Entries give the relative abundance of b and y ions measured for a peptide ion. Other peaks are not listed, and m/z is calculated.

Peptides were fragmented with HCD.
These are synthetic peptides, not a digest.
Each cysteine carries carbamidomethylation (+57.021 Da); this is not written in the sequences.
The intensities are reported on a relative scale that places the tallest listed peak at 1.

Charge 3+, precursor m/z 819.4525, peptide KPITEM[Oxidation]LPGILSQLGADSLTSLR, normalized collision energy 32
175.119;0.10 (y1),
226.155;0.02 (b2),
288.203;0.04 (y2),
339.239;0.04 (b3),
375.235;0.07 (y3),
415.228;0.01 (b7²⁺),
440.287;0.02 (b4),
463.754;0.02 (b8²⁺),
476.283;0.11 (y4),
492.265;0.10 (b9²⁺),
548.807;0.17 (b10²⁺),
569.329;0.02 (b5),
589.367;0.06 (y5),
605.349;0.11 (b11²⁺),
648.865;0.06 (b12²⁺),
676.399;0.23 (y6),
712.895;0.04 (b13²⁺),
716.365;0.04 (b6),
769.437;0.05 (b14²⁺),
791.426;0.19 (y7),
814.454;0.02 (y16²⁺),
829.449;0.21 (b7),
862.463;0.16 (y8),
919.484;1.00 (y9),
983.523;0.14 (b9),
1032.568;0.30 (y10),
1096.607;0.21 (b10),
1160.627;0.06 (y11),
1209.691;0.06 (b11),
1247.659;0.09 (y12),
1296.723;0.03 (b12),
1360.743;0.02 (y13)

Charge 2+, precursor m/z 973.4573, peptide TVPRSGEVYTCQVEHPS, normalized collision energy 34
201.123;0.21 (b2),
203.103;1.00 (y2),
340.162;0.47 (y3),
454.277;0.06 (b4),
469.204;0.09 (y4),
545.780;0.08 (b10²⁺),
568.273;0.05 (y5),
689.825;0.10 (b12²⁺),
727.373;0.23 (b7),
739.359;0.09 (b13²⁺),
826.442;0.38 (b8),
872.410;0.50 (b15²⁺),
873.399;0.10 (y15²⁺),
989.505;0.38 (b9),
1090.553;0.27 (b10),
1250.583;0.17 (b11),
1378.642;0.27 (b12),
1477.710;0.18 (b13),
1606.753;0.90 (b14)

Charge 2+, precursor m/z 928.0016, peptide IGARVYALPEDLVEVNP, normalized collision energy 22
116.071;0.05 (y1),
230.114;0.36 (y2),
329.182;0.09 (y3),
458.225;0.12 (y4),
593.317;0.13 (b11²⁺),
649.859;0.23 (b12²⁺),
660.383;0.05 (b6),
699.393;0.38 (b13²⁺),
731.420;0.08 (b7),
763.914;0.82 (b14²⁺),
813.448;0.67 (b15²⁺),
844.504;0.55 (b8),
870.470;1.00 (b16²⁺),
871.460;0.05 (y16²⁺),
1011.499;0.17 (y9),
1185.626;0.06 (b11),
1298.710;0.07 (b12),
1397.779;0.16 (b13),
1526.821;0.09 (b14),
1625.890;0.24 (b15)

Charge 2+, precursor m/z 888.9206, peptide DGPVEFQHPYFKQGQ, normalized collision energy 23
147.076;0.31 (y1),
332.156;0.15 (y3),
369.177;0.08 (b4),
460.251;0.23 (y4),
498.219;0.15 (b5),
607.320;0.08 (y5),
704.836;0.08 (y11²⁺),
723.346;0.08 (b12²⁺),
773.346;0.15 (b7),
787.375;0.38 (b13²⁺),
802.896;0.31 (y13²⁺),
831.407;1.00 (y14²⁺),
867.436;0.62 (y7),
910.405;0.54 (b8),
1004.495;0.15 (y8),
1170.521;0.15 (b10),
1279.622;0.15 (y10),
1317.590;0.08 (b11)

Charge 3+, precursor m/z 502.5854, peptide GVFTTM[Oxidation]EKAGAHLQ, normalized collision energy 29
147.076;0.20 (y1),
157.097;0.34 (b2),
260.160;0.16 (y2),
304.166;0.05 (b3),
397.219;0.07 (y3),
468.257;0.03 (y4),
500.748;0.11 (y9²⁺),
525.278;0.10 (y5),
551.271;0.55 (y10²⁺),
596.315;0.10 (y6),
601.795;0.70 (y11²⁺),
675.330;1.00 (y12²⁺),
724.410;0.08 (y7),
853.453;0.07 (y8),
1000.488;0.05 (y9),
1101.536;0.04 (y10)

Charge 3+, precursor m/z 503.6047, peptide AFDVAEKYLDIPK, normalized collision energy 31
147.113;0.21 (y1),
219.113;0.23 (b2),
244.166;1.00 (y2),
334.140;0.18 (b3),
357.250;0.24 (y3),
433.208;0.02 (b4),
438.763;0.07 (y7²⁺),
472.277;0.07 (y4),
538.803;0.37 (y9²⁺),
585.361;0.11 (y5),
588.337;0.29 (y10²⁺),
645.851;0.80 (y11²⁺),
719.385;0.28 (y12²⁺),
748.424;0.18 (y6),
876.519;0.09 (y7),
1005.562;0.06 (y8),
1076.599;0.07 (y9)

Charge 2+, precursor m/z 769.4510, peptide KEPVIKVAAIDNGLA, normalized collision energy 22
203.139;0.02 (y2),
258.145;0.09 (b2),
260.160;0.01 (y3),
374.203;0.07 (y4),
454.266;0.06 (b4),
489.230;0.09 (y5),
567.350;0.14 (b5),
582.853;0.04 (b11²⁺),
602.314;0.04 (y6),
639.874;0.09 (b12²⁺),
640.882;0.12 (y13²⁺),
668.385;0.32 (b13²⁺),
673.352;0.08 (y7),
695.445;0.05 (b6),
705.404;0.06 (y14²⁺),
724.927;1.00 (b14²⁺),
744.389;0.06 (y8),
794.513;0.10 (b7),
843.457;0.04 (y9),
865.551;0.08 (b8),
936.588;0.06 (b9),
971.552;0.07 (y10),
1049.672;0.12 (b10),
1084.636;0.03 (y11),
1164.699;0.08 (b11),
1280.757;0.27 (y13),
1335.763;0.02 (b13),
1409.800;0.03 (y14)

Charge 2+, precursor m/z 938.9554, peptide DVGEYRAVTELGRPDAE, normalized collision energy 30
431.177;0.13 (y4),
723.870;0.27 (b13²⁺),
738.876;0.33 (y13²⁺),
757.384;0.13 (y7),
772.397;0.13 (b14²⁺),
829.910;1.00 (b15²⁺),
881.442;1.00 (y16²⁺),
987.474;0.07 (y9),
1120.527;0.07 (b10),
1157.580;0.07 (y11)

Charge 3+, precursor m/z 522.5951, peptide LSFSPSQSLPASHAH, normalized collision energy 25
156.077;0.05 (y1),
201.123;0.24 (b2),
227.114;0.02 (y2),
310.151;0.39 (y6²⁺),
348.192;0.02 (b3),
364.173;0.02 (y3),
366.693;0.02 (y7²⁺),
435.224;0.07 (b4),
451.205;0.04 (y4),
517.754;0.03 (y10²⁺),
566.281;0.70 (y11²⁺),
609.797;0.38 (y12²⁺),
619.295;1.00 (y6),
683.331;0.42 (y13²⁺),
726.847;0.27 (y14²⁺),
732.379;0.05 (y7),
747.367;0.05 (b7),
819.411;0.08 (y8),
834.399;0.11 (b8),
947.469;0.03 (y9),
1034.501;0.02 (y10),
1131.554;0.02 (y11)

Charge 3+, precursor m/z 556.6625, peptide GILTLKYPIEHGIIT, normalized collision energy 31
120.066;0.65 (y1),
171.113;0.24 (b2),
233.150;0.12 (y2),
284.197;0.12 (b3),
385.245;0.11 (b4),
443.773;0.02 (b8²⁺),
498.329;0.06 (b5),
540.314;0.04 (y5),
585.830;0.04 (y10²⁺),
626.424;0.02 (b6),
633.366;0.57 (b11²⁺),
642.372;0.05 (y11²⁺),
661.877;1.00 (b12²⁺),
669.357;0.03 (y6),
692.895;0.13 (y12²⁺),
718.419;0.45 (b13²⁺),
749.437;0.22 (y13²⁺),
774.961;0.10 (b14²⁺),
782.441;0.06 (y7),
789.487;0.09 (b7),
879.493;0.14 (y8),
1042.557;0.10 (y9),
1128.666;0.06 (b10),
1170.652;0.04 (y10),
1265.725;0.04 (b11),
1283.736;0.02 (y11)

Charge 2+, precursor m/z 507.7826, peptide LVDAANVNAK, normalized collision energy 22
147.113;0.01 (y1),
213.160;0.73 (b2),
218.150;0.01 (y2),
328.187;0.15 (b3),
332.193;0.04 (y3),
399.224;0.05 (b4),
401.706;0.02 (y8²⁺),
431.261;0.03 (y4),
451.241;0.05 (y9²⁺),
470.261;0.03 (b5),
545.304;0.08 (y5),
616.341;0.14 (y6),
687.378;0.11 (y7),
802.405;1.00 (y8),
901.474;0.05 (y9)